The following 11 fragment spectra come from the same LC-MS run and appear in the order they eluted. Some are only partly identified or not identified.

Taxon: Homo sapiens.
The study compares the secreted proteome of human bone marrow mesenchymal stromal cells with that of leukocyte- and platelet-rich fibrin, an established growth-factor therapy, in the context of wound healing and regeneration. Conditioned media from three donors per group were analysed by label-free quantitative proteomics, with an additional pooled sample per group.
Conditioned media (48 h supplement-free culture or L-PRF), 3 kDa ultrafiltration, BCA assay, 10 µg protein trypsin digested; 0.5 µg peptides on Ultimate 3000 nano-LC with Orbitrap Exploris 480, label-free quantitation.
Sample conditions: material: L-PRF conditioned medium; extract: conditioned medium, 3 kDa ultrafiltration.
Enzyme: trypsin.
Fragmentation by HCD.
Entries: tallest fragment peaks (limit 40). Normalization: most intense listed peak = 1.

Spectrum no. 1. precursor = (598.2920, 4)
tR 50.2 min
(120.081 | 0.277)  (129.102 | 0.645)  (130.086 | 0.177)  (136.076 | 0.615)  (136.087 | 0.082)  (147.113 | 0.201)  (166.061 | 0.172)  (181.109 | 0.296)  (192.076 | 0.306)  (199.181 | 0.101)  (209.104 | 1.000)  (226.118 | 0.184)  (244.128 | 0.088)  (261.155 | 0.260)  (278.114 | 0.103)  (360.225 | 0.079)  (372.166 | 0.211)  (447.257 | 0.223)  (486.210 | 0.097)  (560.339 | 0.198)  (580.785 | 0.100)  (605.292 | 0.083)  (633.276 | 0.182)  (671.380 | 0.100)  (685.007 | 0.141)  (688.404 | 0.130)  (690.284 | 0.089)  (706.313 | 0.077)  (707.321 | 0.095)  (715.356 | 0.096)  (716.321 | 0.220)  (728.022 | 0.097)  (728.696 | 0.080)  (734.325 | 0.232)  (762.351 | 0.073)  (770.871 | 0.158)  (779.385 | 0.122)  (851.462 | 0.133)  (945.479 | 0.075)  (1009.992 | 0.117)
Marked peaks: 120.081 -> immonium F, 129.102 -> y1-H2O, 130.086 -> y1-NH3, 136.076 -> immonium Y, 147.113 -> y1, 181.109 -> a2, 209.104 -> b2, 244.128 -> y2-NH3, 261.155 -> y2, 278.114 -> internal YGG, 360.225 -> y3, 372.166 -> b3, 447.257 -> y4, 486.210 -> b5, 560.339 -> y5, 633.276 -> b6, 688.404 -> y6, 715.356 -> y12++, 716.321 -> b7-H2O, 728.022 -> y19+++, 734.325 -> b7, 770.871 -> y13-NH3++, 779.385 -> y13++, 851.462 -> y7, 1009.992 -> y18++
Possible peptides:
#1 AHYGGFTVQNEANKYQISVNK + a sodium ion in place of a proton (+21.982 Da) (site open), strong
Precursor neutral mass: 2389.139 Da

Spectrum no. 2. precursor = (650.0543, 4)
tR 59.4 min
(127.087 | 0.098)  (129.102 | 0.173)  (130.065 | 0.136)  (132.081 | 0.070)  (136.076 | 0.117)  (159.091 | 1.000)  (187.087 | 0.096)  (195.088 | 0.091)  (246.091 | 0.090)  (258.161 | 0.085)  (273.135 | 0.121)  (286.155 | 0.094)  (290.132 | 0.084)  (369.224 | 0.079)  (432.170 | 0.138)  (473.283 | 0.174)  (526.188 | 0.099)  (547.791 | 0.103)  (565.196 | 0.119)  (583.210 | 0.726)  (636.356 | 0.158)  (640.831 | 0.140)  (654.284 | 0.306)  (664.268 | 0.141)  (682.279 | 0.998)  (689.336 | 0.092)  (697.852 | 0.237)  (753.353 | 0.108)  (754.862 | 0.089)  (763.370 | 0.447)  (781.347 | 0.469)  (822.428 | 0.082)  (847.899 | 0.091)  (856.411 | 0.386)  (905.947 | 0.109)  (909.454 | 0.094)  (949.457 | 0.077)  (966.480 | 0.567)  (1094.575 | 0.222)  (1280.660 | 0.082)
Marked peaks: 129.102 -> y1-H2O, 136.076 -> immonium Y, 159.091 -> immonium W, 195.088 -> b2, 246.091 -> internal MN, 258.161 -> internal VW-CO, 286.155 -> internal VW, 432.170 -> internal WMN, 526.188 -> b5, 565.196 -> b6-H2O, 583.210 -> b6, 654.284 -> a7, 664.268 -> b7-H2O, 682.279 -> b7, 753.353 -> a8, 781.347 -> b8, 949.457 -> y14-H2O++
Possible peptides:
#1 HGTDDGVVWMNWKGSWYSM(+57.02)RK, very weak
#2 HGTDDGVVWM(+57.02)NWKGSWYSMRK, very weak
Precursor neutral mass: 2596.188 Da

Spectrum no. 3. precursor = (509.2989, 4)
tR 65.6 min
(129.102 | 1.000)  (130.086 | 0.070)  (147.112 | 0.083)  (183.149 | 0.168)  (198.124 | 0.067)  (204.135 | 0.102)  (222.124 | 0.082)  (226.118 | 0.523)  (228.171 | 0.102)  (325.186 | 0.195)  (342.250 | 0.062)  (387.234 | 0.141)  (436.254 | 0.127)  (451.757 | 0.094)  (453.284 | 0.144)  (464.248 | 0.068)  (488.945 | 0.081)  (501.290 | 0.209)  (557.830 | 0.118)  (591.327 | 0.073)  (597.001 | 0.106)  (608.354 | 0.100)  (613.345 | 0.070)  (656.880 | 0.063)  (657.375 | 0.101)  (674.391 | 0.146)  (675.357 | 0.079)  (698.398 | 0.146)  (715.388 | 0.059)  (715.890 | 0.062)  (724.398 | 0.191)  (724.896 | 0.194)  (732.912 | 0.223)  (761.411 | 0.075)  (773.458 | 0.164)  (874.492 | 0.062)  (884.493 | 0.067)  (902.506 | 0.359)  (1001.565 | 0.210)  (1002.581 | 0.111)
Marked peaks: 129.102 -> y1-H2O, 130.086 -> y1-NH3, 147.112 -> y1, 198.124 -> internal PQ-CO, 204.135 -> y2, 226.118 -> internal PQ, 228.171 -> b2, 325.186 -> internal VPQ, 387.234 -> y7++, 436.254 -> b4-NH3, 451.757 -> y8++, 453.284 -> b4, 501.290 -> y9++, 557.830 -> y10++, 608.354 -> y11++, 656.880 -> y12++, 657.375 -> y6-NH3, 674.391 -> y6, 698.398 -> y13++, 715.890 -> b14-NH3++, 724.398 -> b14++, 724.896 -> b14++ M+1, 732.912 -> y14-H2O++, 773.458 -> y7, 884.493 -> y8-H2O, 902.506 -> y8, 1001.565 -> y9
Possible peptides:
#1 KVPQVST(-18.01)PTLVEVSRNLGK, strong
Mass error: +1.6 ppm
Precursor neutral mass: 2033.166 Da

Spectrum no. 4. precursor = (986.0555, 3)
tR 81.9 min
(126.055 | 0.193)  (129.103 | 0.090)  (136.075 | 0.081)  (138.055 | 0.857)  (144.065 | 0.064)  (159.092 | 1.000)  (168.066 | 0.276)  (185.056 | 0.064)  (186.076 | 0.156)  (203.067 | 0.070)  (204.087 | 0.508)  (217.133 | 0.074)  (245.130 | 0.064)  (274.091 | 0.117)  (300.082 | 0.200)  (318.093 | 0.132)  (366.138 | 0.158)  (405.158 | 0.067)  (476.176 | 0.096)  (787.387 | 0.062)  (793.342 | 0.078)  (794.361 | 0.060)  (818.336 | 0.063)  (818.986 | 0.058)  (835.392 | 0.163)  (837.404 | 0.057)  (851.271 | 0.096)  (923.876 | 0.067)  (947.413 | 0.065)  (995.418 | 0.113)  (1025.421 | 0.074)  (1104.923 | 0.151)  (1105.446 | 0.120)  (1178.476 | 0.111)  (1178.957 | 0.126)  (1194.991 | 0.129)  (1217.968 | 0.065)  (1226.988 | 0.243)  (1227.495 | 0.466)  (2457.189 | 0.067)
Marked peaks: 129.103 -> y1-H2O, 136.075 -> immonium Y, 159.092 -> immonium W, 185.056 -> b2-H2O, 203.067 -> b2, 300.082 -> b3-H2O, 318.093 -> b3, 405.158 -> internal PFC(+57.02), 793.342 -> y12-NH3++, 835.392 -> y7, 923.876 -> y14++, 995.418 -> y8, 1104.923 -> y17++, 1178.476 -> y18++, 1217.968 -> y19-H2O++, 1226.988 -> y19++, 1227.495 -> y19++ M+1
Possible peptides:
#1 DSDWPFC(+57.02)SDEDW(+15.99)NYKC(+57.02)PSGC(+57.02)RMK, very weak
Precursor neutral mass: 2955.145 Da

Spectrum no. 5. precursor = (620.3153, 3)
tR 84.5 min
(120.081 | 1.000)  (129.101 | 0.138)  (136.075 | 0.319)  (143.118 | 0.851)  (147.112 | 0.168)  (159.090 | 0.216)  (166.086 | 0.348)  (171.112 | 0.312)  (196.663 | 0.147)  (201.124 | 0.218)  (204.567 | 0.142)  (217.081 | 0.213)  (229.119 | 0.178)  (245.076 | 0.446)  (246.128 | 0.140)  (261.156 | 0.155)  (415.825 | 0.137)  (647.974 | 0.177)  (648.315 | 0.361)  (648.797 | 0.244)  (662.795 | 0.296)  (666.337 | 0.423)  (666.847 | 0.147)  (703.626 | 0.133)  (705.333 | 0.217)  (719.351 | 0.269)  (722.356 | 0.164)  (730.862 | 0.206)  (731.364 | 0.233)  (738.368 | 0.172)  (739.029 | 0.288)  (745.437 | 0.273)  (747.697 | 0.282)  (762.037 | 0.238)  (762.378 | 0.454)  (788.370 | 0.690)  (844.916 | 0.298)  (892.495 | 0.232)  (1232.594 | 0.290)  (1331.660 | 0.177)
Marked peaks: 120.081 -> immonium F, 129.101 -> y1-H2O, 143.118 -> a2, 147.112 -> y1, 171.112 -> b2, 201.124 -> internal ID-CO, 217.081 -> internal DE-CO, 229.119 -> internal ID, 245.076 -> internal DE, 261.156 -> y2, 666.337 -> y11++, 730.862 -> y12++, 731.364 -> y12++ M+1, 745.437 -> y6, 788.370 -> y13++, 844.916 -> y14++, 892.495 -> y7, 1232.594 -> y10, 1331.660 -> y11
Possible peptides:
#1 GLIDEVN(-17.03)QDFTNRINK, weak
#2 GLIDEVNQ(-17.03)DFTNRINK, very weak
Precursor neutral mass: 1857.924 Da

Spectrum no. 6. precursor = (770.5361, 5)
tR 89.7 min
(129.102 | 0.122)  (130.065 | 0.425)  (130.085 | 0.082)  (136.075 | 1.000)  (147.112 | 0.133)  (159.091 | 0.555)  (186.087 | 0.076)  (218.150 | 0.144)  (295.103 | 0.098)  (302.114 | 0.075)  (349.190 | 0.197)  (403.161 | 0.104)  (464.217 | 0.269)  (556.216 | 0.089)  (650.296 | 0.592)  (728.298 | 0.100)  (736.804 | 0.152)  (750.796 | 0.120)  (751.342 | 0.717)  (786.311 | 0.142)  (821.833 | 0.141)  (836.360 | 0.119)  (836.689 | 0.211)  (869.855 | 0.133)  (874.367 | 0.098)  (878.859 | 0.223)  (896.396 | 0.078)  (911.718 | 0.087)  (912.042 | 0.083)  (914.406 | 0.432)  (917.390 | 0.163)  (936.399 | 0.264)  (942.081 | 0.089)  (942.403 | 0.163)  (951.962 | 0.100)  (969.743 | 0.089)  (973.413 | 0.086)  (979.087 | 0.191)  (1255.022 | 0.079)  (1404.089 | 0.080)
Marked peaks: 129.102 -> y1-H2O, 130.085 -> y1-NH3, 136.075 -> immonium Y, 147.112 -> y1, 159.091 -> immonium W, 186.087 -> internal AN, 218.150 -> y2, 302.114 -> internal WD, 349.190 -> y3, 403.161 -> internal TWD, 464.217 -> y4, 650.296 -> y5, 750.796 -> b12++, 751.342 -> y6, 786.311 -> b13++, 821.833 -> b14++, 836.360 -> b21+++, 836.689 -> b21+++ M+1, 869.855 -> b15-H2O++, 878.859 -> b15++, 896.396 -> y7-H2O, 914.406 -> y7, 917.390 -> b23+++, 936.399 -> b24+++, 979.087 -> b25+++, 1404.089 -> b24++
Possible peptides:
#1 (-18.01)-EDGGGWWYNRC(+57.02)HAANPNGRYYWGGQYTWDMAK, very weak
Precursor neutral mass: 3847.644 Da

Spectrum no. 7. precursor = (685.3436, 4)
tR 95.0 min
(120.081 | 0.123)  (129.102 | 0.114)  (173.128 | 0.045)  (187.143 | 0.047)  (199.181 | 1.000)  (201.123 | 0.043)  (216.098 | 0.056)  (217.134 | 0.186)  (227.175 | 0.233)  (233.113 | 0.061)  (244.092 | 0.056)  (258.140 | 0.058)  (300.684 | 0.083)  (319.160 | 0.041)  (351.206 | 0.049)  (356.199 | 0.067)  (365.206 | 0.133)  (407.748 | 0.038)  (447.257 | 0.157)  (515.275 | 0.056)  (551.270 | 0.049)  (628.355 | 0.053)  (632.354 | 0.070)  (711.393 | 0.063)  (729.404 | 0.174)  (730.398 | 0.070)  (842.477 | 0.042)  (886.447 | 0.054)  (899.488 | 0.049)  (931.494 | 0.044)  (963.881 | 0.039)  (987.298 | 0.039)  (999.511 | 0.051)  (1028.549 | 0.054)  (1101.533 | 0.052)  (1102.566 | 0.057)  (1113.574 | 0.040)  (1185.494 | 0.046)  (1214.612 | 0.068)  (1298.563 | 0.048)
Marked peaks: 129.102 -> y1-H2O, 173.128 -> a2, 201.123 -> b2, 319.160 -> y3, 447.257 -> y4, 1185.494 -> y9, 1214.612 -> b11, 1298.563 -> y10
Possible peptides:
#1 ISQLTRMGPTELLIEM(+15.99)EDW(+31.99)KGDK, very weak
Precursor neutral mass: 2737.345 Da

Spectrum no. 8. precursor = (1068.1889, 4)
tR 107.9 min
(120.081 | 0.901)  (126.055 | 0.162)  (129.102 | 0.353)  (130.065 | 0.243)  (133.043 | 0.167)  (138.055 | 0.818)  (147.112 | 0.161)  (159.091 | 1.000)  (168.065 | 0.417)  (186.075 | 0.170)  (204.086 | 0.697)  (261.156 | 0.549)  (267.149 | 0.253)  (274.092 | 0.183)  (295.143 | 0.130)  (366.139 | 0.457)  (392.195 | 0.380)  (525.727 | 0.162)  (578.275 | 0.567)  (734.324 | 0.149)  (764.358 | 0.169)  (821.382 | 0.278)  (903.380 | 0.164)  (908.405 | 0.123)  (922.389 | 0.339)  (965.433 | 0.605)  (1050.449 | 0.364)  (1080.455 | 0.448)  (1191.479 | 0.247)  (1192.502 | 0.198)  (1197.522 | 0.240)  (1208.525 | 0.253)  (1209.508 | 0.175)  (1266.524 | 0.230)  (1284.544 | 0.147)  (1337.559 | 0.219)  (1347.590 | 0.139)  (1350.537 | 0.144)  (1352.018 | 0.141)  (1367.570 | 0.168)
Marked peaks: 120.081 -> immonium F, 129.102 -> y1-H2O, 133.043 -> immonium C(cam), 147.112 -> y1, 159.091 -> immonium W, 261.156 -> y2, 267.149 -> a2, 295.143 -> b2, 392.195 -> y3, 525.727 -> b9++, 578.275 -> y4, 734.324 -> b6, 764.358 -> y5, 821.382 -> y6, 908.405 -> y7, 922.389 -> b8, 965.433 -> y8, 1050.449 -> b9, 1080.455 -> y9, 1191.479 -> y10-NH3, 1192.502 -> b20-H2O++, 1197.522 -> b10, 1208.525 -> y10, 1266.524 -> b11-H2O, 1284.544 -> b11, 1337.559 -> y11, 1350.537 -> b12-NH3, 1367.570 -> b12
Possible peptides:
#1 FFTSHNGMQFST(-18.01)WDNDNDKFEGNC(+57.02)AEQDGSGWWMNK, very weak
#2 FFTSHNGMQFSTWD(-18.01)NDNDKFEGNC(+57.02)AEQDGSGWWMNK, very weak
#3 FFTSHNGMQFSTWDND(-18.01)NDKFEGNC(+57.02)AEQDGSGWWMNK, very weak
#4 FFTSHNGMQFSTWDNDND(-18.01)KFEGNC(+57.02)AEQDGSGWWMNK, very weak
Precursor neutral mass: 4268.726 Da

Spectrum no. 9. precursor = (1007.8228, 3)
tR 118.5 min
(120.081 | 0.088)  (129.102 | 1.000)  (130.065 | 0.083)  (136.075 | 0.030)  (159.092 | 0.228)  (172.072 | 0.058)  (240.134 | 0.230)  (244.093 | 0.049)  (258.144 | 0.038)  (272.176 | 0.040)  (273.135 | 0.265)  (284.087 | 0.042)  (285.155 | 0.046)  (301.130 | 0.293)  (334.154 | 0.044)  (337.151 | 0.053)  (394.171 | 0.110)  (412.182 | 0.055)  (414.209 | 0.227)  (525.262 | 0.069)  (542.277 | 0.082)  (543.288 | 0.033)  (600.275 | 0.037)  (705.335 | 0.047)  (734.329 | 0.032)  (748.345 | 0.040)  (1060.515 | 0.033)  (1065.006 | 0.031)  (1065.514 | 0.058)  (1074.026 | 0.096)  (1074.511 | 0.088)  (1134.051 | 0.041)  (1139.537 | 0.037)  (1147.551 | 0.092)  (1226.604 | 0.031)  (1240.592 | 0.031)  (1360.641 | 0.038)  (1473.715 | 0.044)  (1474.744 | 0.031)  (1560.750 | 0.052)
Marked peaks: no assignments
Possible peptides: not identified
Precursor neutral mass: 3020.447 Da

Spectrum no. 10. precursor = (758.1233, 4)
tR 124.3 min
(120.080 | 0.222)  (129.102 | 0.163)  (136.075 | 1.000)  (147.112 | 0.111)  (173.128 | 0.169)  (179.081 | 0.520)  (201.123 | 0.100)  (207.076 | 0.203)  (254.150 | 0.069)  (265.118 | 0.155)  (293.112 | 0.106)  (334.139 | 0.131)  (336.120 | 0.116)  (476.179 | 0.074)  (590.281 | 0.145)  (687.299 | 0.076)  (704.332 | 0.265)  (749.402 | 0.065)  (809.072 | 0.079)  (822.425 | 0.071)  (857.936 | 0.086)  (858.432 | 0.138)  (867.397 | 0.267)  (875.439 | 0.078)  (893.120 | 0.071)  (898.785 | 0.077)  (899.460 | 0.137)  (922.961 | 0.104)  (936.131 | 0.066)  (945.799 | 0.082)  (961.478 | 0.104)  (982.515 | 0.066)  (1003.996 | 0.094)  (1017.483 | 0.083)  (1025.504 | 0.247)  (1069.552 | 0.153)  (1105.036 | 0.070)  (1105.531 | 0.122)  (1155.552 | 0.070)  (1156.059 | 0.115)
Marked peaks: 129.102 -> y1-H2O, 136.075 -> immonium Y, 147.112 -> y1, 173.128 -> internal SI-CO, 179.081 -> a1, 201.123 -> internal SI, 207.076 -> b1, 336.120 -> b2, 476.179 -> b4-H2O, 590.281 -> y5, 687.299 -> y6-NH3, 704.332 -> y6, 867.397 -> y7, 898.785 -> y23+++, 1025.504 -> b17++, 1105.036 -> y18++, 1105.531 -> y18++ M+1, 1155.552 -> y19++, 1156.059 -> y19++ M+1
Possible peptides:
#1 (+43.01)-YEASILTHDSSIRYLQEIYNSNNQK, very weak
Precursor neutral mass: 3028.464 Da

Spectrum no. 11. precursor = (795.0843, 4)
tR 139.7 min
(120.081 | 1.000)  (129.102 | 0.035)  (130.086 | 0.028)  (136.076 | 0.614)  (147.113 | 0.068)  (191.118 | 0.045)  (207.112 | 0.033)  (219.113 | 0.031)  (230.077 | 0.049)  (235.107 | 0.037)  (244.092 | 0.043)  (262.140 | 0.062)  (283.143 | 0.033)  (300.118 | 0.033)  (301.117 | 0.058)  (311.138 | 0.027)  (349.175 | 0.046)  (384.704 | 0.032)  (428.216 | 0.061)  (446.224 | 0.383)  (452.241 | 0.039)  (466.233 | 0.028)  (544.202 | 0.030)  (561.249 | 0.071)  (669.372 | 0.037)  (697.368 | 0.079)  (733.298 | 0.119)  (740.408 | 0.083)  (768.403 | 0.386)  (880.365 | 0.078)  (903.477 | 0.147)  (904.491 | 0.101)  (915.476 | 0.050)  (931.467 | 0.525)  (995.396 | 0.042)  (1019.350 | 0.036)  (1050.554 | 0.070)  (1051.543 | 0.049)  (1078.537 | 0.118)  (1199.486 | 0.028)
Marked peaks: 120.081 -> immonium F, 129.102 -> y1-H2O, 130.086 -> y1-NH3, 136.076 -> immonium Y, 147.113 -> y1, 191.118 -> internal FA-CO, 207.112 -> internal YA-CO, 219.113 -> internal FA, 230.077 -> internal GGD, 235.107 -> internal YA, 244.092 -> internal GDA, 262.140 -> y2, 283.143 -> internal YF-CO, 300.118 -> internal DPS, 301.117 -> internal AGGD, 311.138 -> internal YF, 349.175 -> y3, 384.704 -> b6++, 428.216 -> y4-H2O, 446.224 -> y4, 466.233 -> b7++, 561.249 -> y5, 669.372 -> a5, 697.368 -> b5, 733.298 -> y7, 740.408 -> a6, 768.403 -> b6, 880.365 -> y8, 903.477 -> a7, 931.467 -> b7, 995.396 -> y9, 1078.537 -> b8, 1199.486 -> y11
Possible peptides:
#1 YRLTYAYFAGGDAGDAFDGFDFGDDPSDK and an aluminium ion in place of three protons (+23.958 Da), position not fixed by the fragments, weak
Precursor neutral mass: 3176.308 Da